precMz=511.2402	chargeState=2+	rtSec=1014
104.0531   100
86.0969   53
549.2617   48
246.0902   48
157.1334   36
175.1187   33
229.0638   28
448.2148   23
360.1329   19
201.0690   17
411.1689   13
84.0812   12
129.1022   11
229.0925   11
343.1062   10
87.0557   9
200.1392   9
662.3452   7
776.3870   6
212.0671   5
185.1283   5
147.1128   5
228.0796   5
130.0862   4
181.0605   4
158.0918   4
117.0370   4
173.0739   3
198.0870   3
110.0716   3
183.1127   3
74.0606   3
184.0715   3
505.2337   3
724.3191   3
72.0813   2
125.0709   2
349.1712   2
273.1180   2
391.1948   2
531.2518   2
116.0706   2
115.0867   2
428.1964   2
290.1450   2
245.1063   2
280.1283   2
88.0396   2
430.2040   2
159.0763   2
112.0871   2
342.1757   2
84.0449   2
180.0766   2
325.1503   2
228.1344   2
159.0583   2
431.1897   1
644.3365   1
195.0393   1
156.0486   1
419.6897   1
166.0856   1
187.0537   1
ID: MNNITGTDR, probability 0.99
Chemical formula: C39H68N14O16S; Precursor mass error: +0.0 ppm; Explained intensity: 72%; Bond coverage: 7 of 8; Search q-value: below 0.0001; Organism: Priestia megaterium; Residues whose order the peaks leave open: M1-N2
Matched peaks:
* 74.0606 = imm(T)
* 86.0969 = imm(L/I)
* 87.0557 = imm(N)
* 88.0396 = imm(D)
* 104.0531 = imm(M)
* 112.0871 = imm(R-NH3)
* 158.0918 = y1-NH3
* 159.0763 = internal TG
* 175.1187 = y1
* 200.1392 = internal NI-CO
* 228.0796 = b2-H2O
* 228.1344 = internal NI
* 229.0638 = b2-NH3
* 229.0925 = internal NN
* 246.0902 = b2
* 273.1180 = y2-NH3
* 290.1450 = y2
* 342.1757 = internal NNI
* 343.1062 = b3-NH3
* 360.1329 = b3
* 391.1948 = y3
* 430.2040 = y4-H2O
* 431.1897 = y4-NH3
* 448.2148 = y4
* 531.2518 = y5-H2O
* 549.2617 = y5
* 644.3365 = y6-H2O
* 662.3452 = y6
* 776.3870 = y7

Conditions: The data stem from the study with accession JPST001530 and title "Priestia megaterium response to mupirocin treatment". The sample originates from Priestia megaterium NBRC 15308 = ATCC 14581. Sample conditions: strain: NBRC 15308 (ATCC 14581). Protease used: trypsin. MS/MS acquired on Q Exactive.